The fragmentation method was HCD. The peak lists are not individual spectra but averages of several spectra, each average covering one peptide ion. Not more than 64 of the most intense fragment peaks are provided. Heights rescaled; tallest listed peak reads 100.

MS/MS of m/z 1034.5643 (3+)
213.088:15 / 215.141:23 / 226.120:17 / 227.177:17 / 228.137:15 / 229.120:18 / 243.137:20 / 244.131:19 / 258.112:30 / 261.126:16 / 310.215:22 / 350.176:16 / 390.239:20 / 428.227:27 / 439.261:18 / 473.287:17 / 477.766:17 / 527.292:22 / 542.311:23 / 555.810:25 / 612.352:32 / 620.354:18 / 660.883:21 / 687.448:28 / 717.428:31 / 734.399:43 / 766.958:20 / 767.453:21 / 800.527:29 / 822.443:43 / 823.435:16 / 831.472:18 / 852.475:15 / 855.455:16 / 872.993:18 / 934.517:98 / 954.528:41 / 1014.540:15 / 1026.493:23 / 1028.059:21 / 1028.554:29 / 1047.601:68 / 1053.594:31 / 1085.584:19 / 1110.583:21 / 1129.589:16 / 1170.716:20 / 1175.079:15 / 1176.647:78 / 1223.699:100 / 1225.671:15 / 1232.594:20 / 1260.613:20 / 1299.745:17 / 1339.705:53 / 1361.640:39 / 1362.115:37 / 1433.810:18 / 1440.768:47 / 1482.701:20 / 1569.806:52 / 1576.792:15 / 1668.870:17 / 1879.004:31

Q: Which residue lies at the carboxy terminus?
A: That is arginine (R).

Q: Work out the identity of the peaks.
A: y4 473.29 | y5 +F 620.35 | y6 +N 734.40 | y8 +LS 934.52 | y9 +L 1047.60 | y10 +E 1176.65 | y11 +Y 1339.71 | y12 +T 1440.77 | y13 +E 1569.81 | y14 +V 1668.87 | y16 +PL 1879.00 | b8 855.46 | b8^2 428.23 | b9 +V 954.53 | b9^2 477.77 | b10 +V 1053.59 | b10^2 527.29 | b11^2 +G 555.81 | b12 +L 1223.70 | b12^2 612.35 | b13^2 +P 660.88 | b14^2 +L 717.43 | b15^2 +V 766.96 | b16^2 +E 831.47 | b19^2 +TYE 1028.06 | b17-H2O^2 872.99 | parent-H2O^3 1028.55 | int(EL-CO) 215.14 | int(LL) 227.18 | int(IN) 228.14 | int(VE) 229.12 | int(EL) 243.14 | int(PLV) 310.22 | int(PLVE) 439.26 | b15^2 13C 767.45

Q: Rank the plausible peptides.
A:
1) KINGSFHAVVGLPLVETYELLSNFNALR: 98%

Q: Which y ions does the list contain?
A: y4, y5, y6, y8, y9, y10, y11, y12, y13, y14 and y16.

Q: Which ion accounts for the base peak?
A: m/z 1223.699 is due to b12, that is, the first 12 residues (KINGSFHAVVGL), charge 1+.

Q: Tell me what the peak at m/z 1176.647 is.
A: At m/z 1176.647: y10, corresponding to the last 10 residues (ELLSNFNALR), charge 1+.